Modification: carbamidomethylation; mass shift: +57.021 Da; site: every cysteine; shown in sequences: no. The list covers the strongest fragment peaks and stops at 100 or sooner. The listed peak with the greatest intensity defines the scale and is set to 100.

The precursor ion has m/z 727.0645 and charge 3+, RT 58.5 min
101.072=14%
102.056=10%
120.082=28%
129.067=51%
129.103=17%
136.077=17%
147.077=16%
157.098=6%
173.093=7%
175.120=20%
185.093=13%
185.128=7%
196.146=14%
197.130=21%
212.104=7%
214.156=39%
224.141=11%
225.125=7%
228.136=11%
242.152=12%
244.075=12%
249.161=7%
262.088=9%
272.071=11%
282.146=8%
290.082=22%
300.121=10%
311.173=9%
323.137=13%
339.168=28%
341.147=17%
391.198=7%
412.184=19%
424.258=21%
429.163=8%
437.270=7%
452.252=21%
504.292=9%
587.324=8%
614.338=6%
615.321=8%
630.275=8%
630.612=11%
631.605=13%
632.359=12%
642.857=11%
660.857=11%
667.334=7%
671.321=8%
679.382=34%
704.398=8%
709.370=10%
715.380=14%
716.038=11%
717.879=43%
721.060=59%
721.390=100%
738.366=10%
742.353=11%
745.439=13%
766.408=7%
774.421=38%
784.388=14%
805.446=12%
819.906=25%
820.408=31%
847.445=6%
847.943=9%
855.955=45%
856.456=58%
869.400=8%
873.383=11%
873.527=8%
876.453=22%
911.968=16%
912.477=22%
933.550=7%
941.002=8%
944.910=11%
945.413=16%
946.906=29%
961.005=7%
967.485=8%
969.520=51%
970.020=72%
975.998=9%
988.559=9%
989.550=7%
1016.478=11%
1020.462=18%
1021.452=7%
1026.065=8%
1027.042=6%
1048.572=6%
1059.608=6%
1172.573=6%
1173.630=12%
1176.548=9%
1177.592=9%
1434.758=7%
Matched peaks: a1 at 101.07 | imm. F at 120.08 | imm. Y at 136.08 | y1 at 175.12 | a2 at 214.16 | b2-H2O at 224.14 | b2-NH3 at 225.13 | int. IN at 228.14 | b2 at 242.15 | b3-NH3 at 282.15 | b4-NH3 at 339.17 | int. YIN at 391.20 | y7++ at 437.27 | b5-NH3 at 452.25 | y4 at 504.29 | y10++ at 587.32 | b6-H2O at 614.34 | b6-NH3 at 615.32 | y5 at 632.36 | y11++ at 660.86 | b13-NH3++ at 709.37 | b13++ at 717.88 | precursor-H2O+++ at 721.06 | precursor-NH3+++ at 721.39 | b7 at 745.44 | b14++ at 774.42 | y14-NH3++ at 847.45 | y14-NH3++ M+1 at 847.94 | y14++ at 855.96 | y14++ M+1 at 856.46 | y7 at 873.53 | y16++ at 941.00 | y17-NH3++ at 961.01 | y17++ at 969.52 | y17++ M+1 at 970.02 | y8 at 988.56 | y18++ at 1026.07 | y9 at 1059.61 | y10 at 1173.63 | b13 at 1434.76
Leading candidate: QLGGLYINFNADKLQSNKR - 0.99
Modifications: none
Error: +7.8 ppm
Explained intensity: 52%
Bonds covered: 14 of 18
From protein: Deoxynucleotidyltransferase terminal-interacting protein 2 (DNTTIP2, Q5QJE6)
Protein positions: 572-590
Taxon: Homo sapiens
Precursor neutral mass: 2178.172 Da

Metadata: The sample is from Homo sapiens. Recorded for this sample: extract: whole proteome; method: triplex SILAC (light/medium/heavy), basic reversed-phase fractionation, Q Exactive; silac mix: light DMSO, medium lenalidomide 1 uM, heavy lenalidomide 10 uM; fraction: 21. Enzyme used for proteolysis: trypsin. Fragmentation | HCD.